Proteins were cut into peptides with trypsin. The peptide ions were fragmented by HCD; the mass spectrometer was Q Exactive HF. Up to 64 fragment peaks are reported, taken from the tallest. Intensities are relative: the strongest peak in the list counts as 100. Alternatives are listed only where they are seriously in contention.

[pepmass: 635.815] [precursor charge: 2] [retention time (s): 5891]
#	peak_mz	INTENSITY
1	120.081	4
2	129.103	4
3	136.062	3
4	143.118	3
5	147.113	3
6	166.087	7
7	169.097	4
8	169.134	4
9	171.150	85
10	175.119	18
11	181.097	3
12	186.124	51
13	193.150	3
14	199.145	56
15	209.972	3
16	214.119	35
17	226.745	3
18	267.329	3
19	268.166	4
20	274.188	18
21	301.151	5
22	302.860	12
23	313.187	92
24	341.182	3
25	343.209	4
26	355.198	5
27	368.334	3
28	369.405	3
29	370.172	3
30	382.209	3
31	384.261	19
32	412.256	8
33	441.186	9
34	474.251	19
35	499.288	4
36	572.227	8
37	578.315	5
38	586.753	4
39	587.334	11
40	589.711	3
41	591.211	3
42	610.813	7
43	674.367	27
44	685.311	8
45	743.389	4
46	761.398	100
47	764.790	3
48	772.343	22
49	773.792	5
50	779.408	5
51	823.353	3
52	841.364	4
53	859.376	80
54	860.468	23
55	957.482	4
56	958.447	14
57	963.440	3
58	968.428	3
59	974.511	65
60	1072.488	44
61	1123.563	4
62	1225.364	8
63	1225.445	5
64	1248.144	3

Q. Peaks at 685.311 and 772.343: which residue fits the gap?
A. It works out to 87.032, which fits serine (S) (residue mass 87.032).

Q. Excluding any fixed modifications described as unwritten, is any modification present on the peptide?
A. Yes. The peptide carries the following: phosphorylation on S9.

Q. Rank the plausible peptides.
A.
#1 VVNVSSIMS(+79.97)VR - 99%

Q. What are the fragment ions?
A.
  175.119 y1
  274.188 y2
  441.186 y3
  572.227 y4
  685.311 y5
  772.343 y6
  859.376 y7
  958.447 y8
  1072.488 y9
  199.145 b2
  313.187 b3
  412.256 b4
  499.288 b5
  343.209 y3-H3PO4
  474.251 y4-H3PO4
  587.334 y5-H3PO4
  674.367 y6-H3PO4
  761.398 y7-H3PO4
  841.364 y7-H2O
  860.468 y8-H3PO4
  974.511 y9-H3PO4
  171.150 a2
  384.261 a4
  186.124 internal VN-CO
  214.119 internal VN
  301.151 internal NVS

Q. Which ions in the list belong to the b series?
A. b2, b3, b4 and b5.

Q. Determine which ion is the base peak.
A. mz=761.398; ion=y7-H3PO4; description=the last 7 residues (SSIMSVR), charge 1+ after loss of phosphoric acid

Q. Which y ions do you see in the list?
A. y1, y2, y3, y4, y5, y6, y7, y8 and y9.